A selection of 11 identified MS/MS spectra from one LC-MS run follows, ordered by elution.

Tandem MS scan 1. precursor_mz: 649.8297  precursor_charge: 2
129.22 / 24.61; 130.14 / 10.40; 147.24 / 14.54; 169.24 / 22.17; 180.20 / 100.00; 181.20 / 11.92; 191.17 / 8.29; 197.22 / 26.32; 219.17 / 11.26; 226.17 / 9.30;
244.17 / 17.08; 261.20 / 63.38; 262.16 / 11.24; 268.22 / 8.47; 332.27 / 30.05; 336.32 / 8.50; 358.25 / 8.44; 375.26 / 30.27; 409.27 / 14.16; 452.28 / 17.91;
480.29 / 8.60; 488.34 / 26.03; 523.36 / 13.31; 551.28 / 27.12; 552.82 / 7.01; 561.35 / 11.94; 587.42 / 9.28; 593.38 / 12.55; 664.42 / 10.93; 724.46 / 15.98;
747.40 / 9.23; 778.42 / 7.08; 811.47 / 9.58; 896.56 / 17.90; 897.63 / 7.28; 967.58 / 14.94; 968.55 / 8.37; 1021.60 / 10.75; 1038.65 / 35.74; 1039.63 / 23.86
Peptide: IM[Oxidation]AAGDHVINNK
Confidence: high
Alternatives: none close
What each peak is:
129.22 / 24.61 (y1-18); 130.14 / 10.40 (?); 147.24 / 14.54 (y1); 169.24 / 22.17 (?); 180.20 / 100.00 (?); 181.20 / 11.92 (?); 191.17 / 8.29 (?); 197.22 / 26.32 (?); 219.17 / 11.26 (?); 226.17 / 9.30 (?);
244.17 / 17.08 (y2-17 or b2-17); 261.20 / 63.38 (y2 or b2); 262.16 / 11.24 (?); 268.22 / 8.47 (?); 332.27 / 30.05 (b3); 336.32 / 8.50 (?); 358.25 / 8.44 (y3-17); 375.26 / 30.27 (y3); 409.27 / 14.16 (?); 452.28 / 17.91 (?);
480.29 / 8.60 (?); 488.34 / 26.03 (y4); 523.36 / 13.31 (?); 551.28 / 27.12 (?); 552.82 / 7.01 (?); 561.35 / 11.94 (?); 587.42 / 9.28 (y5); 593.38 / 12.55 (y11^2+); 664.42 / 10.93 (?); 724.46 / 15.98 (y6);
747.40 / 9.23 (?); 778.42 / 7.08 (?); 811.47 / 9.58 (b8); 896.56 / 17.90 (y8); 897.63 / 7.28 (y8 13C); 967.58 / 14.94 (y9); 968.55 / 8.37 (y9 13C); 1021.60 / 10.75 (b10-17 or y10-17); 1038.65 / 35.74 (y10); 1039.63 / 23.86 (y10 13C)

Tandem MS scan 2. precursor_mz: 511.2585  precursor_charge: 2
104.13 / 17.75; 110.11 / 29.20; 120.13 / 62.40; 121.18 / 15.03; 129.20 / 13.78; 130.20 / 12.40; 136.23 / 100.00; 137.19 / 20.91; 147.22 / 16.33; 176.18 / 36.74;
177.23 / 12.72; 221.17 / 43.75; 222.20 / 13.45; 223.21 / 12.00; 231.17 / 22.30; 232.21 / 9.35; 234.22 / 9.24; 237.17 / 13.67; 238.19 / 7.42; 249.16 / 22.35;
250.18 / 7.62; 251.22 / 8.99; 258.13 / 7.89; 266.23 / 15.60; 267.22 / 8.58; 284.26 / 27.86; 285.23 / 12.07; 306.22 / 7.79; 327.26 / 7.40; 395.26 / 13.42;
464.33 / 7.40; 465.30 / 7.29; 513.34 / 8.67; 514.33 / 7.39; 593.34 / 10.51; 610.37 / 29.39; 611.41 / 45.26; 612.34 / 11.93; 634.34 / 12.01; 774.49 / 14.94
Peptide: FTYPTQHK
Confidence: high
Alternatives: none close
What each peak is:
104.13 / 17.75 (?); 110.11 / 29.20 (imm(H)); 120.13 / 62.40 (?); 121.18 / 15.03 (?); 129.20 / 13.78 (y1-18); 130.20 / 12.40 (?); 136.23 / 100.00 (imm(Y)); 137.19 / 20.91 (?); 147.22 / 16.33 (y1); 176.18 / 36.74 (?);
177.23 / 12.72 (?); 221.17 / 43.75 (a2); 222.20 / 13.45 (?); 223.21 / 12.00 (?); 231.17 / 22.30 (b2-18); 232.21 / 9.35 (?); 234.22 / 9.24 (?); 237.17 / 13.67 (?); 238.19 / 7.42 (?); 249.16 / 22.35 (b2);
250.18 / 7.62 (?); 251.22 / 8.99 (?); 258.13 / 7.89 (?); 266.23 / 15.60 (y2-18); 267.22 / 8.58 (?); 284.26 / 27.86 (y2); 285.23 / 12.07 (?); 306.22 / 7.79 (?); 327.26 / 7.40 (?); 395.26 / 13.42 (y3-17 or b3-17);
464.33 / 7.40 (?); 465.30 / 7.29 (?); 513.34 / 8.67 (y4); 514.33 / 7.39 (?); 593.34 / 10.51 (?); 610.37 / 29.39 (y5 or b5); 611.41 / 45.26 (?); 612.34 / 11.93 (?); 634.34 / 12.01 (?); 774.49 / 14.94 (?)

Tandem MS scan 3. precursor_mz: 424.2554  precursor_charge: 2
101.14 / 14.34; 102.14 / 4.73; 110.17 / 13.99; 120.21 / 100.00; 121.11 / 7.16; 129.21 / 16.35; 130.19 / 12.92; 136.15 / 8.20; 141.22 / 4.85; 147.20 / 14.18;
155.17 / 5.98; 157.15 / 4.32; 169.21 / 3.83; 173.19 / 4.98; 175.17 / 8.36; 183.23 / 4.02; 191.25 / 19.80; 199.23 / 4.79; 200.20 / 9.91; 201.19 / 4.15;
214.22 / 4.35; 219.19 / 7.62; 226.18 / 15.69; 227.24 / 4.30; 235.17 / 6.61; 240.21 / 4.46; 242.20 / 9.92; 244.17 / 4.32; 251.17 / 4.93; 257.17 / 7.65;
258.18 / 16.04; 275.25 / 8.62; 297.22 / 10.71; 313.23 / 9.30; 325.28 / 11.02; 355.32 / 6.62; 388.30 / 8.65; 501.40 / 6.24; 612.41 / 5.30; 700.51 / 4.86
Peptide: FAQLLQK
Confidence: high
Alternatives: none close
What each peak is:
101.14 / 14.34 (?); 102.14 / 4.73 (?); 110.17 / 13.99 (?); 120.21 / 100.00 (?); 121.11 / 7.16 (?); 129.21 / 16.35 (y1-18); 130.19 / 12.92 (?); 136.15 / 8.20 (?); 141.22 / 4.85 (?); 147.20 / 14.18 (y1);
155.17 / 5.98 (?); 157.15 / 4.32 (?); 169.21 / 3.83 (?); 173.19 / 4.98 (?); 175.17 / 8.36 (?); 183.23 / 4.02 (?); 191.25 / 19.80 (a2); 199.23 / 4.79 (?); 200.20 / 9.91 (?); 201.19 / 4.15 (?);
214.22 / 4.35 (?); 219.19 / 7.62 (b2); 226.18 / 15.69 (?); 227.24 / 4.30 (?); 235.17 / 6.61 (?); 240.21 / 4.46 (?); 242.20 / 9.92 (?); 244.17 / 4.32 (?); 251.17 / 4.93 (?); 257.17 / 7.65 (y2-18);
258.18 / 16.04 (y2-17); 275.25 / 8.62 (y2); 297.22 / 10.71 (?); 313.23 / 9.30 (?); 325.28 / 11.02 (?); 355.32 / 6.62 (?); 388.30 / 8.65 (y3); 501.40 / 6.24 (y4); 612.41 / 5.30 (y5-17); 700.51 / 4.86 (y6)

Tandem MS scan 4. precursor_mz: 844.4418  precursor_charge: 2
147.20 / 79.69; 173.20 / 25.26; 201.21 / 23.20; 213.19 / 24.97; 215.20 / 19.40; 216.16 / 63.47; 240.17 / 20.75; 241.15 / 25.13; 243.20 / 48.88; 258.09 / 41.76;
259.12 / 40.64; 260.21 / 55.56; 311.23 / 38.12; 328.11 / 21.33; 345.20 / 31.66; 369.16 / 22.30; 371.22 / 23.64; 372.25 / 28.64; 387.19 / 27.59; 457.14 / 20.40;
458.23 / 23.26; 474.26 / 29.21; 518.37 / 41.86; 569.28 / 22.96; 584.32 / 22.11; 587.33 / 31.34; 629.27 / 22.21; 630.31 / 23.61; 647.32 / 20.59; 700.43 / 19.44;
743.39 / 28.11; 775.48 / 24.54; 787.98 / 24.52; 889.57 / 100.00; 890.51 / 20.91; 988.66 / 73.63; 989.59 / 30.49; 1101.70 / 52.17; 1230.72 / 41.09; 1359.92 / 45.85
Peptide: ISQEELVNKEEELK
Confidence: high
Alternatives: none close
What each peak is:
147.20 / 79.69 (y1); 173.20 / 25.26 (a2); 201.21 / 23.20 (b2); 213.19 / 24.97 (?); 215.20 / 19.40 (?); 216.16 / 63.47 (?); 240.17 / 20.75 (?); 241.15 / 25.13 (?); 243.20 / 48.88 (y2-17); 258.09 / 41.76 (?);
259.12 / 40.64 (?); 260.21 / 55.56 (y2); 311.23 / 38.12 (b3-18); 328.11 / 21.33 (?); 345.20 / 31.66 (?); 369.16 / 22.30 (?); 371.22 / 23.64 (y3-18); 372.25 / 28.64 (y3-17); 387.19 / 27.59 (?); 457.14 / 20.40 (?);
458.23 / 23.26 (b4); 474.26 / 29.21 (?); 518.37 / 41.86 (y4); 569.28 / 22.96 (b5-18); 584.32 / 22.11 (?); 587.33 / 31.34 (b5); 629.27 / 22.21 (?); 630.31 / 23.61 (y5-17); 647.32 / 20.59 (y5); 700.43 / 19.44 (b6);
743.39 / 28.11 (?); 775.48 / 24.54 (y6); 787.98 / 24.52 (y13^2+); 889.57 / 100.00 (y7); 890.51 / 20.91 (y7 13C); 988.66 / 73.63 (y8); 989.59 / 30.49 (y8 13C); 1101.70 / 52.17 (y9); 1230.72 / 41.09 (y10); 1359.92 / 45.85 (y11)

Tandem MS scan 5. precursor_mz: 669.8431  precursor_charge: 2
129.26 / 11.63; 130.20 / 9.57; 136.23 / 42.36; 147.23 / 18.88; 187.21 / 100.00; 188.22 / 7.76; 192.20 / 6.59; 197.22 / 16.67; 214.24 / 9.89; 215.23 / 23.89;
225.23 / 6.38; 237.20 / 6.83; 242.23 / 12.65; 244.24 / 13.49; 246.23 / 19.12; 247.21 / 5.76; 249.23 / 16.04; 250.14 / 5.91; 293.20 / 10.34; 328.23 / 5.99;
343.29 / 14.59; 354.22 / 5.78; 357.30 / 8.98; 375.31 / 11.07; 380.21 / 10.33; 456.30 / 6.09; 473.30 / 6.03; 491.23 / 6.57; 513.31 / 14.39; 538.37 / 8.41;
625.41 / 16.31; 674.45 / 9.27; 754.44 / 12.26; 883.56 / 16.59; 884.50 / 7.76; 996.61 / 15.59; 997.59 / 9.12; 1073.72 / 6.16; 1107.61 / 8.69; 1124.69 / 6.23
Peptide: TLQLEESYEVK
Confidence: high
Alternatives: none close
What each peak is:
129.26 / 11.63 (y1-18); 130.20 / 9.57 (?); 136.23 / 42.36 (imm(Y)); 147.23 / 18.88 (y1); 187.21 / 100.00 (a2); 188.22 / 7.76 (?); 192.20 / 6.59 (?); 197.22 / 16.67 (b2-18); 214.24 / 9.89 (?); 215.23 / 23.89 (b2);
225.23 / 6.38 (?); 237.20 / 6.83 (?); 242.23 / 12.65 (?); 244.24 / 13.49 (?); 246.23 / 19.12 (y2); 247.21 / 5.76 (?); 249.23 / 16.04 (?); 250.14 / 5.91 (?); 293.20 / 10.34 (?); 328.23 / 5.99 (?);
343.29 / 14.59 (b3); 354.22 / 5.78 (?); 357.30 / 8.98 (y3-18); 375.31 / 11.07 (y3); 380.21 / 10.33 (?); 456.30 / 6.09 (b4); 473.30 / 6.03 (?); 491.23 / 6.57 (?); 513.31 / 14.39 (?); 538.37 / 8.41 (y4);
625.41 / 16.31 (y5); 674.45 / 9.27 (?); 754.44 / 12.26 (y6); 883.56 / 16.59 (y7); 884.50 / 7.76 (y7 13C); 996.61 / 15.59 (y8); 997.59 / 9.12 (y8 13C); 1073.72 / 6.16 (?); 1107.61 / 8.69 (y9-17); 1124.69 / 6.23 (y9)

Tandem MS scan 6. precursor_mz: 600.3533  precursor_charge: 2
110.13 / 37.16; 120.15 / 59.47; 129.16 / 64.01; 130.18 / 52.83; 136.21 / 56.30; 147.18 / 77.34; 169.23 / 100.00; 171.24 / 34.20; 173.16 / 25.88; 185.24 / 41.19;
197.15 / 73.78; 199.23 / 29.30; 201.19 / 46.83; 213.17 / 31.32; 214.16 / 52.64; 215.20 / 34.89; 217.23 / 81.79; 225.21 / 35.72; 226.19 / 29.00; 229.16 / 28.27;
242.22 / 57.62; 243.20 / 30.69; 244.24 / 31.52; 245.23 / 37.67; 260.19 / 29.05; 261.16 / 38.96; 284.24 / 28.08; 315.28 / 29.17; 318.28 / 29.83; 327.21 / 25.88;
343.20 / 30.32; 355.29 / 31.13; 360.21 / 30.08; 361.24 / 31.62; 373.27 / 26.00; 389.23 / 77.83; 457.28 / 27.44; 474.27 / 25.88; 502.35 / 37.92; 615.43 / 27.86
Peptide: QLGANETLLIK
Confidence: fairly high
Alternatives: none close
What each peak is:
110.13 / 37.16 (?); 120.15 / 59.47 (?); 129.16 / 64.01 (y1-18); 130.18 / 52.83 (?); 136.21 / 56.30 (?); 147.18 / 77.34 (y1); 169.23 / 100.00 (?); 171.24 / 34.20 (?); 173.16 / 25.88 (?); 185.24 / 41.19 (?);
197.15 / 73.78 (?); 199.23 / 29.30 (?); 201.19 / 46.83 (?); 213.17 / 31.32 (?); 214.16 / 52.64 (a2); 215.20 / 34.89 (?); 217.23 / 81.79 (?); 225.21 / 35.72 (?); 226.19 / 29.00 (?); 229.16 / 28.27 (?);
242.22 / 57.62 (b2); 243.20 / 30.69 (?); 244.24 / 31.52 (?); 245.23 / 37.67 (?); 260.19 / 29.05 (y2); 261.16 / 38.96 (?); 284.24 / 28.08 (?); 315.28 / 29.17 (?); 318.28 / 29.83 (?); 327.21 / 25.88 (?);
343.20 / 30.32 (?); 355.29 / 31.13 (y3-18); 360.21 / 30.08 (?); 361.24 / 31.62 (?); 373.27 / 26.00 (y3); 389.23 / 77.83 (?); 457.28 / 27.44 (?); 474.27 / 25.88 (?); 502.35 / 37.92 (?); 615.43 / 27.86 (?)

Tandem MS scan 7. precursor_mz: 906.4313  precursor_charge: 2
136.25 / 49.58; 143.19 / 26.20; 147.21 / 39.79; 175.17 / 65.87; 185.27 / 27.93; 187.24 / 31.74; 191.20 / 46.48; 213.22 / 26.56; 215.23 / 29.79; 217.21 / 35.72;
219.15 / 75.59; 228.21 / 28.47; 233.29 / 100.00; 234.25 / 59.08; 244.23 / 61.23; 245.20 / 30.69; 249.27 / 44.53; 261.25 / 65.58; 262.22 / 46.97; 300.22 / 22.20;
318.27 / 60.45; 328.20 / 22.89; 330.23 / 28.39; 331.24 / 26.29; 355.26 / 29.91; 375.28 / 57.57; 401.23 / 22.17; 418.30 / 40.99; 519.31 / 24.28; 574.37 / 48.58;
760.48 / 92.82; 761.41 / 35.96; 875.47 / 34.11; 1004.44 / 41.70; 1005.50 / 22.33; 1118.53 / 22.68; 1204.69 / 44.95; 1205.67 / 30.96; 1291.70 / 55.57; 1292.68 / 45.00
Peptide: SMVLMDTGESEIFQPK
Confidence: fairly high
Alternatives: none close
What each peak is:
136.25 / 49.58 (?); 143.19 / 26.20 (?); 147.21 / 39.79 (y1); 175.17 / 65.87 (?); 185.27 / 27.93 (?); 187.24 / 31.74 (?); 191.20 / 46.48 (a2); 213.22 / 26.56 (?); 215.23 / 29.79 (?); 217.21 / 35.72 (?);
219.15 / 75.59 (b2); 228.21 / 28.47 (?); 233.29 / 100.00 (?); 234.25 / 59.08 (?); 244.23 / 61.23 (y2); 245.20 / 30.69 (?); 249.27 / 44.53 (?); 261.25 / 65.58 (?); 262.22 / 46.97 (?); 300.22 / 22.20 (b3-18);
318.27 / 60.45 (b3); 328.20 / 22.89 (?); 330.23 / 28.39 (?); 331.24 / 26.29 (?); 355.26 / 29.91 (y3-17); 375.28 / 57.57 (?); 401.23 / 22.17 (?); 418.30 / 40.99 (?); 519.31 / 24.28 (y4); 574.37 / 48.58 (?);
760.48 / 92.82 (b7-18); 761.41 / 35.96 (?); 875.47 / 34.11 (?); 1004.44 / 41.70 (?); 1005.50 / 22.33 (?); 1118.53 / 22.68 (y10-17); 1204.69 / 44.95 (?); 1205.67 / 30.96 (?); 1291.70 / 55.57 (?); 1292.68 / 45.00 (?)

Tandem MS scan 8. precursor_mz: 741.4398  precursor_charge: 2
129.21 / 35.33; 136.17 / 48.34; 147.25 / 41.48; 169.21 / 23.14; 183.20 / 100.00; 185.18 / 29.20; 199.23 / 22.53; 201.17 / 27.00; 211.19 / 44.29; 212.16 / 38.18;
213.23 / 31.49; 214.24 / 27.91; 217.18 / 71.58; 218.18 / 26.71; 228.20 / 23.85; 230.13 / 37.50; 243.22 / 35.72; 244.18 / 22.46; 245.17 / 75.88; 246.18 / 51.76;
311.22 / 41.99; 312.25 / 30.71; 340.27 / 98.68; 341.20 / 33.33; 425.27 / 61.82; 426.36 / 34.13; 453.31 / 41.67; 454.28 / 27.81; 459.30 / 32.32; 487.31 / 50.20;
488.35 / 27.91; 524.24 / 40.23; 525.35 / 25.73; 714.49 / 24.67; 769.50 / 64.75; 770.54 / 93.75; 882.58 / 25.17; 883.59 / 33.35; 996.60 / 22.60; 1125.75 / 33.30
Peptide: FPIEILPNVNVVK
Confidence: high
Alternatives: none close
What each peak is:
129.21 / 35.33 (y1-18); 136.17 / 48.34 (?); 147.25 / 41.48 (y1); 169.21 / 23.14 (?); 183.20 / 100.00 (?); 185.18 / 29.20 (?); 199.23 / 22.53 (?); 201.17 / 27.00 (?); 211.19 / 44.29 (?); 212.16 / 38.18 (?);
213.23 / 31.49 (?); 214.24 / 27.91 (?); 217.18 / 71.58 (a2); 218.18 / 26.71 (?); 228.20 / 23.85 (y2-18); 230.13 / 37.50 (?); 243.22 / 35.72 (?); 244.18 / 22.46 (?); 245.17 / 75.88 (b2); 246.18 / 51.76 (?);
311.22 / 41.99 (?); 312.25 / 30.71 (?); 340.27 / 98.68 (b3-18); 341.20 / 33.33 (?); 425.27 / 61.82 (?); 426.36 / 34.13 (?); 453.31 / 41.67 (?); 454.28 / 27.81 (?); 459.30 / 32.32 (y4); 487.31 / 50.20 (b4);
488.35 / 27.91 (?); 524.24 / 40.23 (?); 525.35 / 25.73 (?); 714.49 / 24.67 (?); 769.50 / 64.75 (y7); 770.54 / 93.75 (?); 882.58 / 25.17 (y8); 883.59 / 33.35 (?); 996.60 / 22.60 (?); 1125.75 / 33.30 (?)

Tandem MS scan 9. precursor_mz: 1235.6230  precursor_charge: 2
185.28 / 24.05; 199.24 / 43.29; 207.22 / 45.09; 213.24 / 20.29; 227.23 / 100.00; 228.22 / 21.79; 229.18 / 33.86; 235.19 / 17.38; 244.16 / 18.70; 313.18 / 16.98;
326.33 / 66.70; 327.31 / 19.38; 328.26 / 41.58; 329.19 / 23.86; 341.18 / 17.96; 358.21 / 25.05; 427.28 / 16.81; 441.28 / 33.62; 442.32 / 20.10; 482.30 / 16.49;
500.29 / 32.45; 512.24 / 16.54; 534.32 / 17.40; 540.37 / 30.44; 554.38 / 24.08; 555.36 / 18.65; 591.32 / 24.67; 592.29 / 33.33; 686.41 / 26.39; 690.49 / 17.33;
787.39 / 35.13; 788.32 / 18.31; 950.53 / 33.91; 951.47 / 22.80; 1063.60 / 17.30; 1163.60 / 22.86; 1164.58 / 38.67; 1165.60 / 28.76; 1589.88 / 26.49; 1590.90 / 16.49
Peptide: IIVIDVNDPLAEQMNDVSDIEK
Confidence: fairly high
Alternatives: none close
What each peak is:
185.28 / 24.05 (?); 199.24 / 43.29 (a2); 207.22 / 45.09 (?); 213.24 / 20.29 (?); 227.23 / 100.00 (b2); 228.22 / 21.79 (?); 229.18 / 33.86 (?); 235.19 / 17.38 (?); 244.16 / 18.70 (?); 313.18 / 16.98 (?);
326.33 / 66.70 (b3); 327.31 / 19.38 (?); 328.26 / 41.58 (?); 329.19 / 23.86 (?); 341.18 / 17.96 (?); 358.21 / 25.05 (?); 427.28 / 16.81 (?); 441.28 / 33.62 (?); 442.32 / 20.10 (?); 482.30 / 16.49 (?);
500.29 / 32.45 (?); 512.24 / 16.54 (?); 534.32 / 17.40 (?); 540.37 / 30.44 (?); 554.38 / 24.08 (b5); 555.36 / 18.65 (?); 591.32 / 24.67 (y5); 592.29 / 33.33 (?); 686.41 / 26.39 (?); 690.49 / 17.33 (y6);
787.39 / 35.13 (y7-18); 788.32 / 18.31 (y7-18 13C); 950.53 / 33.91 (?); 951.47 / 22.80 (?); 1063.60 / 17.30 (?); 1163.60 / 22.86 (b11); 1164.58 / 38.67 (?); 1165.60 / 28.76 (?); 1589.88 / 26.49 (?); 1590.90 / 16.49 (?)

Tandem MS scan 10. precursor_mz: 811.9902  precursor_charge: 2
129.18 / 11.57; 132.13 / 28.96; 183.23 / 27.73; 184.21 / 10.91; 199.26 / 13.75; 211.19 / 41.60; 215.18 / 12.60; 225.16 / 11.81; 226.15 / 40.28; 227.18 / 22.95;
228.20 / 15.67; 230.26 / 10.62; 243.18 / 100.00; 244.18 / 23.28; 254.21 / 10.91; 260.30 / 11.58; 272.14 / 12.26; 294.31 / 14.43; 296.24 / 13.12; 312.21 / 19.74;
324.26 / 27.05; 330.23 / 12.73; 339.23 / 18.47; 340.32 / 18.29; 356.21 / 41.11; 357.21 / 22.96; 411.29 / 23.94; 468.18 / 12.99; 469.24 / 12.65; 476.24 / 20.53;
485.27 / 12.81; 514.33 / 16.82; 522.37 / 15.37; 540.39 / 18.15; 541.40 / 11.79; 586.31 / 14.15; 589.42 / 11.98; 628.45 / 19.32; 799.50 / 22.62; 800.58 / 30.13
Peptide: NQIELLIPLISEIK
Confidence: high
Alternatives: none close
What each peak is:
129.18 / 11.57 (y1-18); 132.13 / 28.96 (?); 183.23 / 27.73 (?); 184.21 / 10.91 (?); 199.26 / 13.75 (?); 211.19 / 41.60 (?); 215.18 / 12.60 (a2); 225.16 / 11.81 (b2-18); 226.15 / 40.28 (b2-17); 227.18 / 22.95 (?);
228.20 / 15.67 (?); 230.26 / 10.62 (?); 243.18 / 100.00 (b2); 244.18 / 23.28 (?); 254.21 / 10.91 (?); 260.30 / 11.58 (y2); 272.14 / 12.26 (?); 294.31 / 14.43 (?); 296.24 / 13.12 (?); 312.21 / 19.74 (?);
324.26 / 27.05 (?); 330.23 / 12.73 (?); 339.23 / 18.47 (b3-17); 340.32 / 18.29 (?); 356.21 / 41.11 (b3); 357.21 / 22.96 (?); 411.29 / 23.94 (?); 468.18 / 12.99 (b4-17); 469.24 / 12.65 (?); 476.24 / 20.53 (y4);
485.27 / 12.81 (b4); 514.33 / 16.82 (?); 522.37 / 15.37 (?); 540.39 / 18.15 (?); 541.40 / 11.79 (?); 586.31 / 14.15 (?); 589.42 / 11.98 (y5); 628.45 / 19.32 (?); 799.50 / 22.62 (y7); 800.58 / 30.13 (?)

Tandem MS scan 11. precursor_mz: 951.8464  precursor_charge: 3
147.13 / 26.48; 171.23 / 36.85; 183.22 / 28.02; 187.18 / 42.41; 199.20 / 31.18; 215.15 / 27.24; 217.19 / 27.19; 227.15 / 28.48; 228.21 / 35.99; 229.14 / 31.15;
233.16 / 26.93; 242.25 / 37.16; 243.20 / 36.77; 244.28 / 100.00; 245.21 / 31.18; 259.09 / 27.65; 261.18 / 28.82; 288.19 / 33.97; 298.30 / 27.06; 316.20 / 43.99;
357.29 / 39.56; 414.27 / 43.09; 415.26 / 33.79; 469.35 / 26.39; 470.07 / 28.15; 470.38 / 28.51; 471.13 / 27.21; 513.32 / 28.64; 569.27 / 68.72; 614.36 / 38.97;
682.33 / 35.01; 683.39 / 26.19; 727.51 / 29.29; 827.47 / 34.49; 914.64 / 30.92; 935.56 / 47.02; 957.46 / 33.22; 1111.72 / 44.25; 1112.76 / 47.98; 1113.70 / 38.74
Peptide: QAGDDVLQFIEEGLINPTSVLTVGLPK
Confidence: fairly high
Alternatives: none close
What each peak is:
147.13 / 26.48 (y1); 171.23 / 36.85 (?); 183.22 / 28.02 (?); 187.18 / 42.41 (?); 199.20 / 31.18 (?); 215.15 / 27.24 (?); 217.19 / 27.19 (?); 227.15 / 28.48 (y2-17); 228.21 / 35.99 (?); 229.14 / 31.15 (?);
233.16 / 26.93 (?); 242.25 / 37.16 (?); 243.20 / 36.77 (?); 244.28 / 100.00 (y2); 245.21 / 31.18 (?); 259.09 / 27.65 (?); 261.18 / 28.82 (?); 288.19 / 33.97 (?); 298.30 / 27.06 (?); 316.20 / 43.99 (?);
357.29 / 39.56 (y3); 414.27 / 43.09 (y4); 415.26 / 33.79 (?); 469.35 / 26.39 (?); 470.07 / 28.15 (?); 470.38 / 28.51 (?); 471.13 / 27.21 (?); 513.32 / 28.64 (y5); 569.27 / 68.72 (b6-17); 614.36 / 38.97 (y6);
682.33 / 35.01 (b7-17); 683.39 / 26.19 (?); 727.51 / 29.29 (y7); 827.47 / 34.49 (b8); 914.64 / 30.92 (?); 935.56 / 47.02 (?); 957.46 / 33.22 (b9-17); 1111.72 / 44.25 (y11); 1112.76 / 47.98 (?); 1113.70 / 38.74 (?)

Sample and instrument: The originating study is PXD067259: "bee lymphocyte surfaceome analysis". Species: Apis mellifera. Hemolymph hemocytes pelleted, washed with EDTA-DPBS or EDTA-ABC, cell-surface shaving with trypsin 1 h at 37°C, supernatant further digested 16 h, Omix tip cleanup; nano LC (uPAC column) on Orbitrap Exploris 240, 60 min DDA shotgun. The sample: material: hemocytes; extract: cell-surface tryptic shaving peptides. Proteins were subjected to digestion with trypsin. Mass spectrometer: Orbitrap Exploris 240. Fragmentation method: HCD. Fragment masses are of low resolution, good to about 0.5 m/z.